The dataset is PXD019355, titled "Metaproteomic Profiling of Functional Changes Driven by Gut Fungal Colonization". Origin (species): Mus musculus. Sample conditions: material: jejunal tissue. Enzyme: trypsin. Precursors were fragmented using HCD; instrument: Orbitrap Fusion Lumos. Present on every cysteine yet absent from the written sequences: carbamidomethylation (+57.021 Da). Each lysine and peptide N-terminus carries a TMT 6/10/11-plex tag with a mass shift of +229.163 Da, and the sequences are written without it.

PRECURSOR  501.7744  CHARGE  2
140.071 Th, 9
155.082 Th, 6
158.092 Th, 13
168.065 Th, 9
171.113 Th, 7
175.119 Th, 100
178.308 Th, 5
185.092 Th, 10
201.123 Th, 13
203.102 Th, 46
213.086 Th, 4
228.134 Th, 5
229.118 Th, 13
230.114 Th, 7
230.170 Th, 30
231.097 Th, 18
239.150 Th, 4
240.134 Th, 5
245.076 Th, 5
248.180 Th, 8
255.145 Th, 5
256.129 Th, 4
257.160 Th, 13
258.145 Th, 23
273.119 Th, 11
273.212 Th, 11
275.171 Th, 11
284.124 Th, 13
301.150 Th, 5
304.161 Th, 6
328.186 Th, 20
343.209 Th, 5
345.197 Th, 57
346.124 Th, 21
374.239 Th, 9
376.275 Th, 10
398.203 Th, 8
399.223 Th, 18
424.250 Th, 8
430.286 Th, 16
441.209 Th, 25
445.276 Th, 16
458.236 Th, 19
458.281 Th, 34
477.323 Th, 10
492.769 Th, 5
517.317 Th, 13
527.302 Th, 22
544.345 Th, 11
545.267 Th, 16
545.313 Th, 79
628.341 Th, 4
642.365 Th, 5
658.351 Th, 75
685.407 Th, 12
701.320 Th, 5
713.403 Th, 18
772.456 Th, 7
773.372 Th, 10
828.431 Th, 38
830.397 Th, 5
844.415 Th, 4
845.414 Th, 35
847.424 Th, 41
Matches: {"DISPADR": "99%"}
Mods: only the fixed ones
Calculated mass: 1001.5345 Da
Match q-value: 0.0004
Organism: Mus musculus
Specificity: one end was not made by the enzyme
Order not shown by the fragments: none
Marked peaks:
ion	m/z
y1-NH3+	158.092
y1+	175.119
int SP	185.092
int IS	201.123
cleaved tag	230.170
int SPA	256.129
y2-NH3+	273.119
int PAD	284.124
b1+	345.197
a2+	430.286
y4-NH3+	441.209
y4+	458.236
b2+	458.281
parent-H2O++	492.769
a3+	517.317
b3-H2O+	527.302
y5+	545.267
b3+	545.313
b4+	642.365
y6+	658.351
a5+	685.407
b5+	713.403
b6+	828.431